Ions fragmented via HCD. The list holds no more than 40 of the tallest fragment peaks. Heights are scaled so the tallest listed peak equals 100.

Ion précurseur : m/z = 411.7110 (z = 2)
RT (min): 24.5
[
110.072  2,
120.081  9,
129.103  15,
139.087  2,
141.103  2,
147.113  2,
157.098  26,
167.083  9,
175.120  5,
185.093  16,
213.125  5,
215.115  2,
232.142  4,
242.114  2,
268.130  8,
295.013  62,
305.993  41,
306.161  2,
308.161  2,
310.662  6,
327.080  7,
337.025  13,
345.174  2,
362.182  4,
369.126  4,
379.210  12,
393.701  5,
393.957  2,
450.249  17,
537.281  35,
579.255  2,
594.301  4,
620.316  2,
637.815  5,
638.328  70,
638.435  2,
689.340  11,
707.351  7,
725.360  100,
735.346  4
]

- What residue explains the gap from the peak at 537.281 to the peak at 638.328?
  Peak-to-peak difference 101.047; matches threonine (T), residue mass 101.048.

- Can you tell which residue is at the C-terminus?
  It is arginine (R).

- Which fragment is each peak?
  m/z 175.120: y1 +R
m/z 232.142: y2 +G
m/z 379.210: y3 +F
m/z 450.249: y4 +A
m/z 537.281: y5 +S
m/z 638.328: y6 +T
m/z 725.360: y7 +S
m/z 185.093: b2 +PS
m/z 215.115: y2-NH3
m/z 362.182: y3-NH3
m/z 620.316: y6-H2O
m/z 310.662: y6-H2O^2
m/z 707.351: y7-H2O
m/z 167.083: b2-H2O
m/z 268.130: b3-H2O
m/z 157.098: a2
m/z 120.081: Imm-F

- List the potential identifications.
  PSTSAFGR
Estimated confidence: firm, 99%
Not ruled out: none close